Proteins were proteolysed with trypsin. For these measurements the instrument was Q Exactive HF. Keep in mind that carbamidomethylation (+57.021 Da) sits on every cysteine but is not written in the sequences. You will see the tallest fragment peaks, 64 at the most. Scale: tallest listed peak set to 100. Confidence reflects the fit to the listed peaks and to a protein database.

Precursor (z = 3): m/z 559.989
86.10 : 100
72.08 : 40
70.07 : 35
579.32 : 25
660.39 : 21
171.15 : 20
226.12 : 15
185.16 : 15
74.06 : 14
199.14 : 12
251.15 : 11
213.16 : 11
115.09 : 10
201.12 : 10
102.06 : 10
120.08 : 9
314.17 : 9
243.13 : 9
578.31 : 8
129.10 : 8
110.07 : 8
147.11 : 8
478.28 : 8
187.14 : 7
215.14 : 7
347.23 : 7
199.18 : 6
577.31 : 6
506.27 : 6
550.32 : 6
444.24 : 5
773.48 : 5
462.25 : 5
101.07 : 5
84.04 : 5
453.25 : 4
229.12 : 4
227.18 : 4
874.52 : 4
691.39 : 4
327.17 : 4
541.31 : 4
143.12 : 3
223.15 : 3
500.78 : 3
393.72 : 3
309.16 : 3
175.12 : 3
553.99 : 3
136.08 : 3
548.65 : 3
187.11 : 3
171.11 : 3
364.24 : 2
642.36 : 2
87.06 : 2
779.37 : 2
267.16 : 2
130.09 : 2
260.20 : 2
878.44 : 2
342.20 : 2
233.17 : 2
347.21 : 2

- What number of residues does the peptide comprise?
  Peptide length = 15 residues.

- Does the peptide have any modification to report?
  No, there is none to report.

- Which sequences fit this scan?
  HLLNTPQTLVVDSLK, probability 99%

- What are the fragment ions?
  86.10 immonium L/I, 72.08 immonium V, 70.07 immonium P, 579.32 b5, 660.39 y6, 171.15 internal VV-CO, 226.12 internal PQ, 185.16 internal LV-CO, 74.06 y1²⁺, 199.14 internal VV, 251.15 b2, 213.16 internal LV, 201.12 internal SL, 314.17 internal VVD, 129.10 y1-H2O, 110.07 immonium H, 147.11 y1, 478.28 b4, 187.14 internal TL-CO, 215.14 internal TL, 347.23 y3, 199.18 internal LL-CO, 550.32 y10²⁺, 444.24 y4-H2O, 773.48 y7, 462.25 y4, 101.07 immonium Q, 84.04 immonium Q-NH3, 453.25 b8²⁺, 227.18 internal LL, 874.52 y8, 327.17 internal TPQ, 541.31 y10-H2O²⁺, 223.15 a2, 500.78 b9-H2O²⁺, 393.72 b7-H2O²⁺, 309.16 internal TPQ-H2O, 553.99 prec-H2O³⁺, 364.24 b3, 87.06 immonium N, 130.09 y1-NH3, 260.20 y2